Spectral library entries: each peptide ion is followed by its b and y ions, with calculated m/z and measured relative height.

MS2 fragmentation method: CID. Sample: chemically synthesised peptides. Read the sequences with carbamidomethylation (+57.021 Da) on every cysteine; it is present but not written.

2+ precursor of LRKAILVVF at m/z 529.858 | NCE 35
447.318 Th, 100 <b8^2>; 398.287 Th, 38 <b3>; 794.561 Th, 35 <b7>; 265.155 Th, 13 <y2>; 695.493 Th, 12 <b6>;
582.409 Th, 6 <b5>; 166.086 Th, 4 <y1>; 893.629 Th, 4 <b8>; 270.192 Th, 2 <b2>; 348.250 Th, 2 <b6^2>;
364.223 Th, 2 <y3>; 469.325 Th, 1 <b4>

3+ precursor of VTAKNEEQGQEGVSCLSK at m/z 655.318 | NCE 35
750.381 Th, 100 <y7>; 607.786 Th, 98 <b11^2>; 594.292 Th, 78 <y5>; 543.265 Th, 53 <b10^2>; 879.424 Th, 50 <y8>;
882.415 Th, 44 <y16^2>; 685.831 Th, 43 <b13^2>; 636.297 Th, 37 <b12^2>; 643.341 Th, 28 <b6>; 900.442 Th, 28 <b8>;
865.904 Th, 26 <b16^2>; 909.420 Th, 21 <b17^2>; 507.260 Th, 20 <y4>; 693.360 Th, 19 <y6>; 729.347 Th, 19 <b14^2>;
596.785 Th, 17 <y11^2>; 772.384 Th, 17 <b7>; 450.725 Th, 14 <b8^2>; 532.756 Th, 14 <y10^2>; 1064.504 Th, 12 <y10>;
504.245 Th, 9 <y9^2>; 957.464 Th, 9 <b9>; 234.145 Th, 7 <y2>; 809.362 Th, 7 <b15^2>; 479.235 Th, 6 <b9^2>;
782.849 Th, 6 <y14^2>; 932.939 Th, 6 <y17^2>; 1007.483 Th, 5 <y9>; 1085.522 Th, 5 <b10>; 347.229 Th, 4 <y3>;
386.695 Th, 3 <b7^2>; 400.255 Th, 3 <b4>; 440.216 Th, 3 <y8^2>; 514.298 Th, 3 <b5>; 201.123 Th, 2 <b2>;
254.133 Th, 2 <y4^2>; 725.828 Th, 2 <y13^2>; 846.896 Th, 2 <y15^2>; 1271.586 Th, 1 <b12>

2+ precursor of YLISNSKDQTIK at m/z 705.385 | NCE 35
567.312 Th, 100 <y10^2>; 1020.532 Th, 89 <y9>; 921.468 Th, 42 <b8>; 1133.616 Th, 38 <y10>; 277.155 Th, 33 <b2>;
461.237 Th, 31 <b8^2>; 623.854 Th, 31 <y11^2>; 510.770 Th, 29 <y9^2>; 1263.658 Th, 28 <b11>; 933.500 Th, 27 <y8>;
819.457 Th, 25 <y7>; 489.303 Th, 23 <y4>; 604.330 Th, 23 <y5>; 1150.574 Th, 19 <b10>; 732.425 Th, 13 <y6>;
678.346 Th, 11 <b6>; 1049.526 Th, 11 <b9>; 591.314 Th, 9 <b5>; 390.239 Th, 8 <b3>; 361.245 Th, 7 <y3>;
477.271 Th, 7 <b4>; 575.791 Th, 7 <b10^2>; 806.441 Th, 7 <b7>; 260.197 Th, 6 <y2>; 467.254 Th, 6 <y8^2>;
632.333 Th, 6 <b11^2>; 1246.700 Th, 6 <y11>; 366.716 Th, 2 <y6^2>; 410.232 Th, 2 <y7^2>; 525.267 Th, 1 <b9^2>

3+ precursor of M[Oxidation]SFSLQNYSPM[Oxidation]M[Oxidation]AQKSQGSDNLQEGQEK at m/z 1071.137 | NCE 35
1112.994 Th, 100 <y20^2>; 1251.547 Th, 61 <y22^2>; 1415.635 Th, 43 <y25^2>; 1194.526 Th, 42 <y21^2>; 1315.577 Th, 40 <y23^2>;
987.424 Th, 32 <b8>; 774.368 Th, 31 <y14^2>; 1204.544 Th, 28 <y11>; 1372.119 Th, 23 <y24^2>; 1060.491 Th, 22 <y9>;
945.464 Th, 20 <y8>; 947.434 Th, 15 <y17^2>; 1419.635 Th, 15 <y13>; 1004.434 Th, 14 <b17^2>; 718.337 Th, 13 <y6>;
940.405 Th, 12 <b16^2>; 1489.169 Th, 12 <y26^2>; 590.278 Th, 11 <y5>; 873.916 Th, 11 <y16^2>; 461.235 Th, 10 <y4>;
824.361 Th, 10 <b7>; 1376.088 Th, 10 <b24^2>; 1032.945 Th, 9 <b18^2>; 1247.538 Th, 9 <b22^2>; 710.318 Th, 8 <b6>;
1020.952 Th, 8 <y18^2>; 382.143 Th, 7 <b3>; 831.421 Th, 7 <y7>; 838.398 Th, 7 <y15^2>; 1147.523 Th, 7 <y10>;
1311.567 Th, 6 <b23^2>; 1171.509 Th, 5 <b10>; 1332.603 Th, 5 <y12>; 582.259 Th, 4 <b5>; 1468.628 Th, 4 <b26^2>;
1133.974 Th, 3 <b20^2>; 1318.544 Th, 3 <b11>; 1532.685 Th, 3 <y27^2>; 1536.617 Th, 3 <b13>; 1664.675 Th, 3 <b14>;
469.175 Th, 2 <b4>; 602.776 Th, 2 <y11^2>; 666.805 Th, 2 <y12^2>; 896.889 Th, 2 <b15^2>; 1190.996 Th, 2 <b21^2>;
1404.599 Th, 2 <b25^2>; 1465.580 Th, 2 <b12>; 574.265 Th, 1 <y10^2>

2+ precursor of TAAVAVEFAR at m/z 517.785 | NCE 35
692.373 Th, 100 <y6>; 621.336 Th, 45 <y5>; 862.478 Th, 39 <y8>; 343.198 Th, 35 <b4>; 414.235 Th, 27 <b5>;
791.441 Th, 27 <y7>; 244.129 Th, 25 <b3>; 393.224 Th, 18 <y3>; 396.224 Th, 14 <y7^2>; 431.743 Th, 14 <y8^2>;
522.267 Th, 14 <y4>; 173.092 Th, 12 <b2>; 642.346 Th, 10 <b7>; 246.156 Th, 6 <y2>; 789.414 Th, 6 <b8>;
860.451 Th, 5 <b9>; 175.119 Th, 3 <y1>; 467.261 Th, 3 <y9^2>

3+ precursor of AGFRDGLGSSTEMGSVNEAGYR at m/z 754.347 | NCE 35
709.326 Th, 100 <y6>; 952.448 Th, 69 <y9>; 933.918 Th, 58 <b19^2>; 655.296 Th, 55 <b13^2>; 727.322 Th, 46 <b15^2>;
683.806 Th, 37 <b14^2>; 895.427 Th, 37 <y8>; 589.775 Th, 31 <b12^2>; 1043.960 Th, 31 <b21^2>; 717.368 Th, 28 <b7>;
898.399 Th, 27 <b18^2>; 1083.489 Th, 27 <y10>; 700.809 Th, 23 <y13^2>; 776.857 Th, 23 <b16^2>; 466.241 Th, 22 <y4>;
808.395 Th, 22 <y7>; 962.429 Th, 21 <b20^2>; 395.204 Th, 18 <y3>; 542.248 Th, 17 <y10^2>; 595.283 Th, 17 <y5>;
657.293 Th, 15 <y12^2>; 833.878 Th, 15 <b17^2>; 861.421 Th, 15 <b9>; 1066.987 Th, 15 <y20^2>; 829.378 Th, 14 <y16^2>;
1178.544 Th, 14 <b12>; 948.453 Th, 13 <b10>; 993.453 Th, 10 <y19^2>; 476.728 Th, 9 <y9^2>; 857.889 Th, 9 <y17^2>;
915.402 Th, 9 <y18^2>; 432.235 Th, 8 <b4>; 525.254 Th, 8 <b11^2>; 604.284 Th, 8 <b6>; 772.836 Th, 8 <y15^2>;
774.389 Th, 8 <b8>; 1049.501 Th, 8 <b11>; 1212.531 Th, 6 <y11>; 338.182 Th, 5 <y2>; 355.167 Th, 5 <y6^2>;
431.214 Th, 5 <b9^2>; 1309.584 Th, 5 <b13>; 276.134 Th, 4 <b3>; 404.701 Th, 4 <y7^2>; 448.217 Th, 4 <y8^2>;
474.730 Th, 4 <b10^2>; 547.262 Th, 4 <b5>; 274.135 Th, 3 <b5^2>; 359.188 Th, 3 <b7^2>; 1366.606 Th, 3 <b14>;
298.145 Th, 1 <y5^2>; 1095.498 Th, 1 <y21^2>

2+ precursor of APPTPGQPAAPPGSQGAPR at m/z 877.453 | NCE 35
866.448 Th, 100 <y9>; 1105.575 Th, 93 <y12>; 841.934 Th, 50 <y18^2>; 1387.708 Th, 36 <y15>; 649.330 Th, 34 <b7>;
694.357 Th, 27 <y15^2>; 793.408 Th, 25 <y17^2>; 888.457 Th, 25 <b10>; 937.485 Th, 10 <y10>; 817.420 Th, 9 <b9>;
1585.808 Th, 9 <y17>; 615.321 Th, 6 <y6>; 746.383 Th, 6 <b8>; 1290.655 Th, 5 <y14>; 769.395 Th, 4 <y8>;
400.230 Th, 3 <y4>; 464.250 Th, 3 <b5>; 521.272 Th, 3 <b6>; 553.291 Th, 3 <y12^2>; 744.881 Th, 3 <y16^2>;
1233.633 Th, 3 <y13>; 272.172 Th, 2 <y2>; 367.198 Th, 2 <b4>; 528.289 Th, 2 <y5>; 985.510 Th, 2 <b11>;
1008.522 Th, 2 <y11>; 1139.584 Th, 2 <b13>; 1482.734 Th, 2 <b17>; 1488.755 Th, 2 <y16>; 343.209 Th, 1 <y3>;
617.320 Th, 1 <y13^2>; 645.831 Th, 1 <y14^2>

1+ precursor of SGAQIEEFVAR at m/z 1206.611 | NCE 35
621.336 Th, 100 <y5>; 492.293 Th, 71 <y4>; 1062.558 Th, 40 <y9>; 862.394 Th, 29 <b8>; 961.463 Th, 23 <b9>;
863.462 Th, 17 <y7>; 715.326 Th, 11 <b7>; 457.241 Th, 10 <b5>; 1032.500 Th, 10 <b10>; 991.521 Th, 9 <y8>;
586.283 Th, 8 <b6>; 750.378 Th, 8 <y6>; 1119.579 Th, 8 <y10>; 345.224 Th, 2 <y3>

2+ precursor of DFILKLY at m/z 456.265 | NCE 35
649.428 Th, 100 <y5>; 536.344 Th, 74 <y4>; 263.103 Th, 65 <b2>; 376.187 Th, 43 <b3>; 730.450 Th, 16 <b6>;
423.260 Th, 13 <y3>; 182.081 Th, 10 <y1>; 489.271 Th, 10 <b4>; 295.165 Th, 7 <y2>; 325.218 Th, 4 <y5^2>;
617.366 Th, 4 <b5>; 365.729 Th, 2 <b6^2>; 398.752 Th, 1 <y6^2>

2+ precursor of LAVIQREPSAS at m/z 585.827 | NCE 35
810.483 Th, 100 <b7>; 774.374 Th, 88 <y7>; 533.306 Th, 69 <b10^2>; 493.767 Th, 67 <y9^2>; 361.172 Th, 65 <y4>;
887.458 Th, 60 <y8>; 646.315 Th, 58 <y6>; 284.197 Th, 38 <b3>; 497.788 Th, 33 <b9^2>; 681.441 Th, 33 <b6>;
525.340 Th, 31 <b5>; 986.527 Th, 25 <y9>; 185.128 Th, 21 <b2>; 444.233 Th, 21 <y8^2>; 397.281 Th, 19 <b4>;
529.285 Th, 17 <y10^2>; 454.272 Th, 15 <b8^2>; 490.214 Th, 15 <y5>; 994.568 Th, 10 <b9>; 907.536 Th, 8 <b8>;
341.224 Th, 6 <b6^2>; 387.691 Th, 4 <y7^2>; 405.745 Th, 4 <b7^2>; 323.661 Th, 2 <y6^2>

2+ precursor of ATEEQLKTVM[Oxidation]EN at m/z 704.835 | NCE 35
672.320 Th, 100 <b6>; 737.350 Th, 87 <y6>; 1000.531 Th, 61 <b9>; 638.808 Th, 56 <b11^2>; 409.139 Th, 49 <y3>;
609.255 Th, 49 <y5>; 1147.566 Th, 38 <b10>; 850.434 Th, 33 <y7>; 669.316 Th, 28 <y11^2>; 800.415 Th, 25 <b7>;
559.236 Th, 21 <b5>; 978.492 Th, 20 <y8>; 500.769 Th, 16 <b9^2>; 508.207 Th, 16 <y4>; 901.463 Th, 16 <b8>;
431.177 Th, 10 <b4>; 574.287 Th, 10 <b10^2>; 618.792 Th, 10 <y10^2>; 1107.535 Th, 8 <y9>; 262.103 Th, 7 <y2>;
369.179 Th, 7 <y6^2>; 302.135 Th, 3 <b3>; 400.711 Th, 3 <b7^2>; 554.271 Th, 3 <y9^2>; 1276.609 Th, 3 <b11>;
425.721 Th, 2 <y7^2>

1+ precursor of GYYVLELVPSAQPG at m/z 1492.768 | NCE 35
1320.683 Th, 100 <b12>; 937.503 Th, 31 <b8>; 838.435 Th, 9 <b7>; 1192.625 Th, 8 <b11>; 1417.736 Th, 5 <b13>;
556.273 Th, 4 <y6>; 725.350 Th, 4 <b6>; 897.468 Th, 4 <y9>; 1121.588 Th, 3 <b10>; 655.341 Th, 2 <y7>;
483.224 Th, 1 <b4>; 768.425 Th, 1 <y8>

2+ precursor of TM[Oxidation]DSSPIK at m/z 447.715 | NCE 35
646.341 Th, 100 <y6>; 249.090 Th, 14 <b2>; 531.314 Th, 14 <y5>; 397.192 Th, 13 <y7^2>; 357.250 Th, 7 <y3>;
364.117 Th, 6 <b3>; 793.376 Th, 6 <y7>; 748.318 Th, 5 <b7>; 147.113 Th, 4 <y1>; 538.181 Th, 3 <b5>;
260.197 Th, 1 <y2>

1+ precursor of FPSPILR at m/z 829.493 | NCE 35
498.340 Th, 100 <y4>; 585.372 Th, 91 <y5>; 655.381 Th, 68 <b6>; 542.297 Th, 36 <b5>; 682.425 Th, 22 <y6>;
288.203 Th, 12 <y2>; 332.160 Th, 10 <b3>; 429.213 Th, 10 <b4>; 401.287 Th, 8 <y3>; 245.128 Th, 5 <b2>